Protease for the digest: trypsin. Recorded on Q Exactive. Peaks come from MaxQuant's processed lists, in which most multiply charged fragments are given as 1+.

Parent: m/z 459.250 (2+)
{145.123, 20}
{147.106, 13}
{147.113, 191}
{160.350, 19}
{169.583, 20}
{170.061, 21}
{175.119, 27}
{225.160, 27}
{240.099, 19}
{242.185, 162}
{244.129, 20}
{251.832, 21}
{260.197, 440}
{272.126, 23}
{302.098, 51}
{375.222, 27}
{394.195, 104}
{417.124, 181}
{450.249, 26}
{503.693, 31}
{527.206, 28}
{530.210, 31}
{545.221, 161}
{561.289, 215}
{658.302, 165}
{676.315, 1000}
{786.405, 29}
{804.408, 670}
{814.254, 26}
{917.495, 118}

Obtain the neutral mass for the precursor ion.
It is 916.485 Da, since (m/z − 1.00728) × 2 gives that value.

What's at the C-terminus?
K, lysine.

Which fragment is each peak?
y1 +K 147.113
y2 +L 260.197
y3 +D 375.222
y5 +GE 561.289
y6 +D 676.315
y7 +K 804.408
b2 +IK 242.185
b6 658.302
y7-H2O 786.405
y7-NH3++ 394.195
b2-NH3 225.160
precursor-H2O++ 450.249
precursor 917.495
internal KD 244.129
internal DGE 302.098
internal DGED 417.124

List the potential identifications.
IKDGEDLK - very high

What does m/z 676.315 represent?
The peak at m/z 676.315 is assigned to y6, which represents the last 6 residues (DGEDLK), charge 1+.